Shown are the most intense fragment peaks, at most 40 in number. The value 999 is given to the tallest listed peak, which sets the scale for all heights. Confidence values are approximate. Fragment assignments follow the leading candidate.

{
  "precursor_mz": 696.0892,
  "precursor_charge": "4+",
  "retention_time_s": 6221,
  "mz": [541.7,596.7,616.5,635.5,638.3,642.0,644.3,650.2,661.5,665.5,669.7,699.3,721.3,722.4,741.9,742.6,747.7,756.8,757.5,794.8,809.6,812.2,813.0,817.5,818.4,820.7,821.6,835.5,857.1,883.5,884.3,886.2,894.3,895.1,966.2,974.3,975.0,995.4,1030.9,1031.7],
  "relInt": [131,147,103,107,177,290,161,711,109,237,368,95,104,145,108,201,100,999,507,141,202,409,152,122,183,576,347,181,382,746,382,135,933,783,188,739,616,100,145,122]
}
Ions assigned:
642.0	y11++
699.3	y12++
756.8	y13++
820.7	y14++
894.3	y15++
974.3	y16++
650.2	y16+++
1030.9	y17++
857.1	y22+++
721.3	b7
Ranking: {"VNDAGTYIC(cam)FQDN(deam)GVRPALEHYIK": 0.70, "VN(deam)DAGTYIC(cam)FQDNGVRPALEHYIK": 0.20}
The peaks do not settle the modification site.
Protein: Interference hedgehog (ihog, Q9VM64)
Residues: 322-345
Neutral mass: 2780.328 Da

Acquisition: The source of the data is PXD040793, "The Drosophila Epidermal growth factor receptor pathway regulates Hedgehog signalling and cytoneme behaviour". The sample was obtained from Drosophila melanogaster. The peptides come from proteins digested with trypsin. Instrument = LTQ Orbitrap Velos; fragmentation = CID. Fragment m/z values are accurate only to about 0.5.